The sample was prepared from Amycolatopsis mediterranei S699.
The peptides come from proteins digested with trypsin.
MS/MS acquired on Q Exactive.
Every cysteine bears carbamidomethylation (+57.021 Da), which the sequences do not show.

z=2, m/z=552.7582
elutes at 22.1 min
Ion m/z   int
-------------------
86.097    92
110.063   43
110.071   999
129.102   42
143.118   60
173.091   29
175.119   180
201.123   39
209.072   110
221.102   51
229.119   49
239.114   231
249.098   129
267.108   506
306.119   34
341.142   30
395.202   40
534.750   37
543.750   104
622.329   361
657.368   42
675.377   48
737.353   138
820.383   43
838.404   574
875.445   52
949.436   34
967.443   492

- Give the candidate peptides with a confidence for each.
  HETDVQYGR (99%)

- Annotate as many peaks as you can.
  110.071: H immonium
175.119: y1
239.114: a2
249.098: b2-H2O
267.108: b2
395.202: y3
543.750: parent-H2O++
622.329: y5
737.353: y6
838.404: y7
949.436: y8-H2O
967.443: y8

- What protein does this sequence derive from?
  Mycothiol acetyltransferase (mshD, A0A9R0P7L9), residues 293 to 301.

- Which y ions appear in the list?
  y1, y3, y5, y6, y7 and y8.

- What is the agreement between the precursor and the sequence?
  The theoretical m/z is 552.7571, which gives an error of +2.0 ppm.